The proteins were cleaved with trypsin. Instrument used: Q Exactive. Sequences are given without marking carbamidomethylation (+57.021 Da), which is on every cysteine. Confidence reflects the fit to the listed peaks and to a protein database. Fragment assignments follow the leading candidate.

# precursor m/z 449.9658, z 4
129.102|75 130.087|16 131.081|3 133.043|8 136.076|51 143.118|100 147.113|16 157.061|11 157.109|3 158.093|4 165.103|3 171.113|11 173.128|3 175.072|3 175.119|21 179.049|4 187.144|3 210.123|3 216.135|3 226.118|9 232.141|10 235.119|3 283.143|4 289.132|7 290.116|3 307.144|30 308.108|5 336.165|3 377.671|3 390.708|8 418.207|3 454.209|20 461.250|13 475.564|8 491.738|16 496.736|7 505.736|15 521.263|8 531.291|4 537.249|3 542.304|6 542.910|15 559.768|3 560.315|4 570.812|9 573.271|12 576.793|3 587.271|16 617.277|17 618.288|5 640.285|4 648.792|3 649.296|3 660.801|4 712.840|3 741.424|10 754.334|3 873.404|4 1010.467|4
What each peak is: y1 +K at 147.113, y2 +C at 307.144, y3 +F at 454.209, y4 +Y at 617.277, y5 +H at 754.334, y5++ at 377.671, y9++ at 648.792, y10++ +K at 712.840, y10+++ at 475.564, y12+++ +SD at 542.910, b2 +GL at 171.113, y1-H2O at 129.102, y1-NH3 at 130.087, y2-H2O at 289.132, y2-NH3 at 290.116, y9-NH3++ at 640.285, a2 at 143.118, int(FC) at 308.108, int(KQRE) at 542.304, imm. C(cam) at 133.043, imm. Y at 136.076, y9++ iso1 at 649.296
Interpretation: GLSDKQREEHYFCK
Chance of being right: 99%
Mods: only the fixed ones | Formula: C77H117N23O25S | Monoisotopic mass: 1795.8312 Da | Observed mass: 1795.834 Da